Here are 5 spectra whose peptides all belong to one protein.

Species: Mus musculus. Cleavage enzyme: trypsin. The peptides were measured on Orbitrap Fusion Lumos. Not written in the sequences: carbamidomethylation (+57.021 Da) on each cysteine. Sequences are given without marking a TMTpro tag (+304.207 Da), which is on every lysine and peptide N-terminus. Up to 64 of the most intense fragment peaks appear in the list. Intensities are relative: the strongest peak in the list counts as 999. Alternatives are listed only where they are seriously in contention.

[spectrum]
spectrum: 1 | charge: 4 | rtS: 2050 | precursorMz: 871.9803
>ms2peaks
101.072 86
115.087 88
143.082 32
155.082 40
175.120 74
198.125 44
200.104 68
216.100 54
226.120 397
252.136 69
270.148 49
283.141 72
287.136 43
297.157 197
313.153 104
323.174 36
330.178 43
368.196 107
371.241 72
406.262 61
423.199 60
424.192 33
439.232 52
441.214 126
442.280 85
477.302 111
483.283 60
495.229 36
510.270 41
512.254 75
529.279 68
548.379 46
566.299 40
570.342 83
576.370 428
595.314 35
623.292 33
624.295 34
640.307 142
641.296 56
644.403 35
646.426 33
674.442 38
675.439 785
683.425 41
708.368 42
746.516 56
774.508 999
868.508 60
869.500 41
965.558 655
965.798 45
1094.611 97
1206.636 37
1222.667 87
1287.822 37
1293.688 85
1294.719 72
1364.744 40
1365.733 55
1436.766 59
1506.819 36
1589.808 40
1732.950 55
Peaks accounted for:
mz,ion
175.120,y1 +R
371.241,y3 +PV
442.280,y4 +A
570.342,y5 +Q
683.425,y6 +I
868.508,y8 +GQ
965.558,y9 +P
483.283,y9++
1094.611,y10 +E
1222.667,y11 +Q
1293.688,y12 +A
1364.744,y13 +A
1506.819,y15 +AA
406.262,b1 +T
477.302,b2 +A
576.370,b3 +V
675.439,b4 +V
774.508,b5 +V
548.379,a3
746.516,a5
115.087,int(AA-CO)
143.082,int(AA)
155.082,int(PG)
198.125,int(PQ-CO)
200.104,int(QA)
216.100,int(QS)
226.120,int(PQ)
252.136,int(PAT-H2O)
270.148,int(PAT)
283.141,int(PGQ)
287.136,int(SQA)
297.157,int(AQP)
313.153,int(PQS)
368.196,int(AQPA)
439.232,int(PQAAA)
441.214,int(PQSQ)
510.270,int(PQAAAA)
566.299,int(PATAPQ)
640.307,int(PQSQAQ)
101.072,imm(Q)
Plausible peptides:
- TAVVVPQSQAQPATAPQAAAAQEPGQIQAPVR (confidence 0.99)

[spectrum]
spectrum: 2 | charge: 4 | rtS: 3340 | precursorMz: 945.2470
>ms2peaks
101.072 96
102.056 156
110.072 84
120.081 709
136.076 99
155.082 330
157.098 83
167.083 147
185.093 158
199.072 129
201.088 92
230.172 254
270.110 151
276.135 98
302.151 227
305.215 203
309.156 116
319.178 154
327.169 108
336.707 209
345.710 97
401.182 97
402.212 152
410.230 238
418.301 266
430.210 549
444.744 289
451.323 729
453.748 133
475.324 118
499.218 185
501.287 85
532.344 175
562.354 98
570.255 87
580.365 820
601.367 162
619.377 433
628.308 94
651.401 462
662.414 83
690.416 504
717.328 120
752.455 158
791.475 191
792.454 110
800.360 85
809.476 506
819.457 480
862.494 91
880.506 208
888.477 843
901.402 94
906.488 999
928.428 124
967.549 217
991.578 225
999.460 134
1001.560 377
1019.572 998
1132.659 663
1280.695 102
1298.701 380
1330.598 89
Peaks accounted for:
mz,ion
451.323,y1 +K
580.365,y2 +E
651.401,y3 +A
752.455,y4 +T
809.476,y5 +G
880.506,y6 +A
967.549,y7 +S
1298.701,y10 +PSF
418.301,b1 +L
475.324,b2 +G
532.344,b3 +G
619.377,b4 +S
690.416,b5 +A
819.457,b6 +E
906.488,b7 +S
1019.572,b8 +L
1132.659,b9 +I
562.354,y2-H2O
792.454,y5-NH3
862.494,y6-H2O
1280.695,y10-H2O
601.367,b4-H2O
888.477,b7-H2O
1001.560,b8-H2O
662.414,a5
991.578,a8
155.082,int(PG)
157.098,int(PS-CO)
167.083,int(PS-H2O)
185.093,int(PS)
201.088,int(AE)
276.135,int(FQ)
302.151,int(PGF)
309.156,int(QPT-H2O)
327.169,int(QPT)
430.210,int(PGFQ)
499.218,int(PTQGD)
570.255,int(PTQGDA)
628.308,int(PGFQPT)
101.072,imm(Q)
102.056,imm(E)
120.081,imm(F)
305.215,cleaved tag
Plausible peptides:
- LGGSAESLIPGFQPTQGDAFTTPSFSAGTAEK (confidence 0.99)

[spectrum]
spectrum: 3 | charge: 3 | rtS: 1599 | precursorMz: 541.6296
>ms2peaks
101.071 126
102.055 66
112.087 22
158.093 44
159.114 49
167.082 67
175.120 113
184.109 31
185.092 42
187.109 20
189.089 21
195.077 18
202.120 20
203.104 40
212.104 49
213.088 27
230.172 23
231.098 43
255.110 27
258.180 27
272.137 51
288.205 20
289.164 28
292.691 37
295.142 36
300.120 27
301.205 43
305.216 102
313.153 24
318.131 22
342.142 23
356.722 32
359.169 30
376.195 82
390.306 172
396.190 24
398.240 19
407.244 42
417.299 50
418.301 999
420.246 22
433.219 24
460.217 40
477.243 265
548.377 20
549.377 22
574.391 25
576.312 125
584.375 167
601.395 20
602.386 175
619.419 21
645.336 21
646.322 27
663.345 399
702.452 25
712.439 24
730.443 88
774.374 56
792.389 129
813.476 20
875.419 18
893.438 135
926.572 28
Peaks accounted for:
mz,ion
175.120,y1 +R
289.164,y2 +N
376.195,y3 +S
477.243,y4 +T
576.312,y5 +V
663.345,y6 +S
792.389,y7 +E
893.438,y8 +T
418.301,b1 +L
602.386,b3 +PS
730.443,b4 +Q
158.093,y1-NH3
272.137,y2-NH3
359.169,y3-NH3
460.217,y4-NH3
645.336,y6-H2O
646.322,y6-NH3
774.374,y7-H2O
875.419,y8-H2O
584.375,b3-H2O
712.439,b4-H2O
813.476,b5-H2O
390.306,a1
574.391,a3
702.452,a4
159.114,int(SV-CO)
167.082,int(PS-H2O)
185.092,int(PS)
187.109,int(SV)
189.089,int(TS)
203.104,int(TE-CO)
213.088,int(TE-H2O)
231.098,int(TE)
295.142,int(PSQ-H2O)
300.120,int(TES-H2O)
313.153,int(PSQ)
318.131,int(TES)
101.071,imm(Q)
102.055,imm(E)
112.087,imm(R-NH3)
305.216,cleaved tag
Plausible peptides:
- LPSQTESVTSNR (confidence 0.99)

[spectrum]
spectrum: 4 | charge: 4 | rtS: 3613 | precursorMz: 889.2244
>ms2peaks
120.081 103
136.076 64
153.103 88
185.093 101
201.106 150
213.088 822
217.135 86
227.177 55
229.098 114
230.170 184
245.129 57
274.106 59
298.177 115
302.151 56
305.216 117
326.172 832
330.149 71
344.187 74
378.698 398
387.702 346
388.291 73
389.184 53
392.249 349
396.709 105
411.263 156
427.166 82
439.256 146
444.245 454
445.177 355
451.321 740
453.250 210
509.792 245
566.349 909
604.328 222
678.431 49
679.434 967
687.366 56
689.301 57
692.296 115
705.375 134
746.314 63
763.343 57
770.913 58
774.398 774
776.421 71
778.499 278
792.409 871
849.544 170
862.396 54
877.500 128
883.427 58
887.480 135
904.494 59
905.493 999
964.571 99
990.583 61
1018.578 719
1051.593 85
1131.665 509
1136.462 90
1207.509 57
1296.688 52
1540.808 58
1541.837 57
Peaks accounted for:
mz,ion
451.321,y1 +K
566.349,y2 +D
679.434,y3 +I
778.499,y4 +V
849.544,y5 +A
964.571,y6 +D
1051.593,y7 +S
1296.688,y10 +GST
1540.808,y12 +PF
770.913,y12++
392.249,b1 +S
604.328,b3 +PD
705.375,b4 +T
792.409,b5 +S
905.493,b6 +L
1018.578,b7 +L
1131.665,b8 +L
687.366,b4-H2O
774.398,b5-H2O
887.480,b6-H2O
877.500,a6
990.583,a7
185.093,int(PD-CO)
213.088,int(PD)
217.135,int(PF-CO)
227.177,int(LL)
245.129,int(PF)
274.106,int(SDA)
302.151,int(PFG)
326.172,int(LPD)
330.149,int(PMT)
389.184,int(PFGS)
439.256,int(LLPD)
445.177,int(PMTD)
689.301,int(PMTDPF)
120.081,imm(F)
305.216,cleaved tag
Plausible peptides:
- SPDTSLLLPDLLPMTDPFGSTSDAVIDK (confidence 0.90)

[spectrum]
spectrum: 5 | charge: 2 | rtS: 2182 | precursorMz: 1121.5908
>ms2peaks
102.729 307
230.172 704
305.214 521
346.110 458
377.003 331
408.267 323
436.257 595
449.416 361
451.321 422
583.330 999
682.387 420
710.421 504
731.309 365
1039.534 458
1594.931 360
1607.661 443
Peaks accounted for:
mz,ion
451.321,y1 +K
710.421,y3 +VC
436.257,b1 +M
583.330,b2 +F
682.387,b3 +V
1039.534,b6 +NNE
408.267,a1
305.214,cleaved tag
Plausible peptides:
- MFVNNEHDLQVCK (confidence 0.99)

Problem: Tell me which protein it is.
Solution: AP2-associated protein kinase 1 (Aak1, Q3UHJ0).

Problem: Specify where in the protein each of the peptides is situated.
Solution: MFVNNEHDLQVCK (76-88), TAVVVPQSQAQPATAPQAAAAQEPGQIQAPVR (565-596), LGGSAESLIPGFQPTQGDAFTTPSFSAGTAEK (726-757), SPDTSLLLPDLLPMTDPFGSTSDAVIDK (795-822), LPSQTESVTSNR (842-853).

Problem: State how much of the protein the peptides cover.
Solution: The peptides include 117 of the 959 residues of the protein (12%).